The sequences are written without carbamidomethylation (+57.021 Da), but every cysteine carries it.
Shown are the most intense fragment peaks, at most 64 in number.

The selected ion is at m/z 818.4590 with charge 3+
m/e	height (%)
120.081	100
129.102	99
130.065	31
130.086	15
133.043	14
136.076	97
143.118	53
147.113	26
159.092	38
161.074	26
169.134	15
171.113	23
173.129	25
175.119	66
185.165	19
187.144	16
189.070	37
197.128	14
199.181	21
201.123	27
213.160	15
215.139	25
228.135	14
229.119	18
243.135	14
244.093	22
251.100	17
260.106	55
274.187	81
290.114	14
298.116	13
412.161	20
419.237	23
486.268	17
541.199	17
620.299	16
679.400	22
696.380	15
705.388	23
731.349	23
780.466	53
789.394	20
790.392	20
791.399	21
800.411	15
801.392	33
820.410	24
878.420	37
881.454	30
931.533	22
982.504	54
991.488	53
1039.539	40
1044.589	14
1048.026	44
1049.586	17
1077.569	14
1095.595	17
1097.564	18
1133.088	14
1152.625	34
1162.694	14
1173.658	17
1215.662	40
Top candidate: IRVPVTDEELKEILSQIAGQSK - 0.90
Elemental formula: C107H185N29O36
Mass error: +0.6 ppm
Bond coverage: 6 of 21
Fragment matches:
y1-H2O 129.102
y1-NH3 130.086
y1 147.113
b5-H2O++ 274.187
b12-H2O++ 696.380
b12++ 705.388
y8-H2O 800.411
y9 931.533
b9 1039.539
y10 1044.589
b10 1152.625
y11 1173.658

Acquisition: Recorded for this sample: organism: Metallosphaera javensis; material: whole cells; treatment: none (host monoculture). The protease here was trypsin. Note that the data were acquired on Orbitrap Exploris 480 with HCD fragmentation.